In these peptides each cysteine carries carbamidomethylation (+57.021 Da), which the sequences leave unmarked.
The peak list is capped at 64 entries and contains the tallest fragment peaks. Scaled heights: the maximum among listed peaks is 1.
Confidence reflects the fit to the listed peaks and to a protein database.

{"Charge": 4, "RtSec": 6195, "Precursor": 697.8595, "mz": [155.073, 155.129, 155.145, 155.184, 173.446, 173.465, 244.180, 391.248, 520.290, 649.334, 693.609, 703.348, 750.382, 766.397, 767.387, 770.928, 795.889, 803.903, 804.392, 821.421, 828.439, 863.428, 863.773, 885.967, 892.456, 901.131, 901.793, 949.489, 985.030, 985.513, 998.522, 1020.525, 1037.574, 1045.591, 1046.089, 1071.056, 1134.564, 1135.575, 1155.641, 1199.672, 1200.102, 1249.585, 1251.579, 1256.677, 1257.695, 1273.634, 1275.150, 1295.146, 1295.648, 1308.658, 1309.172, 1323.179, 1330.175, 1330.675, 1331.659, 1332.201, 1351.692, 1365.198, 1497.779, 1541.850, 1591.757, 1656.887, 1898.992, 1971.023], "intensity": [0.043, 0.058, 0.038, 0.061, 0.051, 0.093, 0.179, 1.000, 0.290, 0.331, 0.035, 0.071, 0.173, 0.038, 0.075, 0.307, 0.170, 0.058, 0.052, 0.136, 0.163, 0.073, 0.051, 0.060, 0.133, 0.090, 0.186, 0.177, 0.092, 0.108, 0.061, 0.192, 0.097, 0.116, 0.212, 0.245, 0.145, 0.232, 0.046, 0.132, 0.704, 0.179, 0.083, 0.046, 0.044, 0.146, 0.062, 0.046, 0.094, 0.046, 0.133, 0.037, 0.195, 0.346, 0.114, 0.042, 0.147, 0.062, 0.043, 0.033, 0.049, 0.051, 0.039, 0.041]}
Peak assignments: {"z2": 244.180, "z3": 391.248, "z4": 520.290, "z5": 649.334, "z13 2+": 703.348, "z6": 750.382, "y6": 766.397, "z14 2+": 767.387, "c14 2+": 770.928, "z15 2+": 795.889, "z7": 821.421, "c15 2+": 828.439, "z24 3+": 863.428, "z8": 892.456, "z25 3+": 901.131, "z9": 949.489, "z10": 1020.525, "c21 2+": 1071.056, "z11": 1134.564, "c22 2+": 1135.575, "c11": 1199.672, "c23 2+": 1200.102, "z12": 1249.585, "c12": 1256.677, "c24 2+": 1273.634, "c25 2+": 1330.175, "c25 2+ isotope": 1330.675}
Assignment: ALQASALNAWRGQRDNAGAATEEFIK, probability 99%
Monoisotopic mass: 2787.4052 Da
Precursor mass error: +1.3 ppm
Intensity explained: 69%
Bonds covered: 17 of 25
Protein match: Fructose-bisphosphate aldolase C (Aldoc, P05063)
Location: 305-330
Taxon: Mus musculus
Observed mass: 2787.409 Da
Order not shown by the fragments: Q3-R11

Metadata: Source species: Mus musculus. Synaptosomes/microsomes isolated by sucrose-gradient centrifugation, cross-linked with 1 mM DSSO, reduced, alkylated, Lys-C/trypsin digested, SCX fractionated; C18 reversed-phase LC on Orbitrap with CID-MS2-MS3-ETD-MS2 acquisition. Sample details: run type: fraction series; strain: C57BL/6; material: cerebellum; extract: synaptosome fraction; treatment: DSSO cross-linking; fraction: SCX fraction 19. Proteolysis was carried out with trypsin. MS2 spectra: ETD, acquired on LTQ Orbitrap Elite.